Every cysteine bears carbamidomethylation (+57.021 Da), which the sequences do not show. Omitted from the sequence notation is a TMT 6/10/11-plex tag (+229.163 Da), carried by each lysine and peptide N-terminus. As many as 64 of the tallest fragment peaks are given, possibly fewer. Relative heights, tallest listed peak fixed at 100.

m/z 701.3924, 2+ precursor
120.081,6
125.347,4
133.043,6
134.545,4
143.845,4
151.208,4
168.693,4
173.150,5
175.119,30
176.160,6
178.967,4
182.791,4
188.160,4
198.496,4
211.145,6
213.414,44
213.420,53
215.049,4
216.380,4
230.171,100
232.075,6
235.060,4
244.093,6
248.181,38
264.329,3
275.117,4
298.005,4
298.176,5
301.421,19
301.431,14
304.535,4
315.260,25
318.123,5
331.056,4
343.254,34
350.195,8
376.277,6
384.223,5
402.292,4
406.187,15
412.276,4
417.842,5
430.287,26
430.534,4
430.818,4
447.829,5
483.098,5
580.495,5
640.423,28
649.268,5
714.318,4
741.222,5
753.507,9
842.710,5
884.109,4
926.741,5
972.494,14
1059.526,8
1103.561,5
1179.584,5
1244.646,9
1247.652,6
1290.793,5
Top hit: LSPLINEACR
Conf.: 99%
Explained intensity: 46%
Bond coverage: 6 of 9
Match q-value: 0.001
Protein match: A kinase anchor protein 11 (Akap11, E9Q777)
Observed mass: 1400.770 Da
Stretches of unproven order: P3-L4, N6-E7, A8-C9
Annotated peaks:
120.081,6 ?
125.347,4 ?
133.043,6 C(cam) immonium
134.545,4 ?
143.845,4 ?
151.208,4 ?
168.693,4 ?
173.150,5 ?
175.119,30 y1
176.160,6 ?
178.967,4 ?
182.791,4 ?
188.160,4 ?
198.496,4 ?
211.145,6 ?
213.414,44 ?
213.420,53 ?
215.049,4 ?
216.380,4 ?
230.171,100 cleaved tag
232.075,6 ?
235.060,4 ?
244.093,6 ?
248.181,38 ?
264.329,3 ?
275.117,4 ?
298.005,4 ?
298.176,5 internal SPL
301.421,19 ?
301.431,14 ?
304.535,4 ?
315.260,25 a1
318.123,5 y2-NH3
331.056,4 ?
343.254,34 b1
350.195,8 ?
376.277,6 ?
384.223,5 ?
402.292,4 a2
406.187,15 y3
412.276,4 b2-H2O
417.842,5 ?
430.287,26 b2
430.534,4 ?
430.818,4 ?
447.829,5 ?
483.098,5 ?
580.495,5 ?
640.423,28 b4
649.268,5 y5
714.318,4 ?
741.222,5 ?
753.507,9 b5
842.710,5 ?
884.109,4 ?
926.741,5 ?
972.494,14 y8
1059.526,8 y9
1103.561,5 ?
1179.584,5 ?
1244.646,9 ?
1247.652,6 ?
1290.793,5 ?

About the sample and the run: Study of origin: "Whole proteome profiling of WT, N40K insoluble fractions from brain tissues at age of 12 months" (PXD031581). The sample material stems from Mus musculus. Proteolysis: trypsin. The spectra come from Q Exactive HF, and fragmentation was by HCD.